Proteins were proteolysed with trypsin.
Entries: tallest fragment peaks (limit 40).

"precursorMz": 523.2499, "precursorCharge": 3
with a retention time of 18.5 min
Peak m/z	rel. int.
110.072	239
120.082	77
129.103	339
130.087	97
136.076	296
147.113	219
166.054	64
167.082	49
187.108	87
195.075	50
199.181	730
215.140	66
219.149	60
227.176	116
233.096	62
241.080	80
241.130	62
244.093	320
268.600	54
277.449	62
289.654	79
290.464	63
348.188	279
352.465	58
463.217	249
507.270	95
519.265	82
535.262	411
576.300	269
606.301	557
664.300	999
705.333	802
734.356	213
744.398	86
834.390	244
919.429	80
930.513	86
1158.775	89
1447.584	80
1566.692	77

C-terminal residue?
That is lysine (K).

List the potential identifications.
TRNYAQEELDSNK (prob. 99%)

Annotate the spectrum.
147.113 -> y1, 348.188 -> y3, 463.217 -> y4, 576.300 -> y5, 705.333 -> y6, 834.390 -> y7, 535.262 -> b4, 606.301 -> b5, 734.356 -> b6, 129.103 -> y1-H2O, 130.087 -> y1-NH3, 241.130 -> b2-NH3, 507.270 -> a4, 136.076 -> immonium Y

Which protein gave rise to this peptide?
Ribonuclease J (rnj, P56185, Helicobacter pylori), residues 78 to 90.

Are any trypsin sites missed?
1, located after R2.

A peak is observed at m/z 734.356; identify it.
At m/z 734.356: b6, corresponding to the first 6 residues (TRNYAQ), charge 1+.